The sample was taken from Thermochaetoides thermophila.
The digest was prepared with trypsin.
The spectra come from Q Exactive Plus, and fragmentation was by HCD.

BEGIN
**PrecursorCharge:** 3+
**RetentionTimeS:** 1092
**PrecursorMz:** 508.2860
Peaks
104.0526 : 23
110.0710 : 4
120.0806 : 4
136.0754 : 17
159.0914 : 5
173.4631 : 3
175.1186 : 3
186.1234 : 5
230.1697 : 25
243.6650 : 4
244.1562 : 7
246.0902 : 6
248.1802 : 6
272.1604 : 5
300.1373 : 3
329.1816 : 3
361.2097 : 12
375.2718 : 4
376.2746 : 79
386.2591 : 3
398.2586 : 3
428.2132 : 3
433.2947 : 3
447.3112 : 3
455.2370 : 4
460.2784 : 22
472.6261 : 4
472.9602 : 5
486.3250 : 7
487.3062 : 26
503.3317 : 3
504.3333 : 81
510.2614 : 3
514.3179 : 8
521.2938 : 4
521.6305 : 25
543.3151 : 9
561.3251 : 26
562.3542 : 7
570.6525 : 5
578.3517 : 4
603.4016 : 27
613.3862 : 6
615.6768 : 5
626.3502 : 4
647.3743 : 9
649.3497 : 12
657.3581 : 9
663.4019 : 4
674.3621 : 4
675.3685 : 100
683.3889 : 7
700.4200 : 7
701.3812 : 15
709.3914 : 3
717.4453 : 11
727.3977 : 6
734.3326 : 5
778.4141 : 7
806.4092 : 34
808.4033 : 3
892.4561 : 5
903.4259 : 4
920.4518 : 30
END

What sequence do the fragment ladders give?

At charge 3+, a precursor m/z of 508.2860 gives a neutral mass of 1521.836 Da.

y series, C-terminal residue first, counted from water plus a proton (19.018):
y1 376.2746: +357.2568 = K(+229.16)
y2 504.3333: +128.0587 = Q
y3 603.4016: +99.0683 = V
y4 717.4453: +114.0437 = N
Difference between MH+ and the last y ion: 805.40 = an unassigned stretch

b ions read from the N-terminal end; the starting point is a proton (1.007):
b1 361.2097: +360.2024 = M with the terminal +229.16
b2 460.2784: +99.0687 = V
b3 561.3251: +101.0467 = T
b4 675.3685: +114.0434 = N
b5 806.4092: +131.0407 = M
b6 920.4518: +114.0426 = N
Mass difference, last b ion to MH+ minus H2O: 584.38 = an unassigned stretch

So the match is [+229.1629]-MVTNMNVQK[+229.1629], and its mass works out to 1521.841 Da.

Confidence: confident
Ions assigned: M immonium (104.0526), whole tag (230.1697), y2-NH3++ (244.1562), NM internal (246.0902), b1+ (361.2097), y1+ (376.2746), b2+ (460.2784), y2-H2O+ (486.3250), y2-NH3+ (487.3062), y2+ (504.3333), b3-H2O+ (543.3151), b3+ (561.3251), y3+ (603.4016), a4+ (647.3743), b4-H2O+ (657.3581), b4+ (675.3685), y4-NH3+ (700.4200), y4+ (717.4453), a5+ (778.4141), b5+ (806.4092), a6+ (892.4561), b6-NH3+ (903.4259), b6+ (920.4518)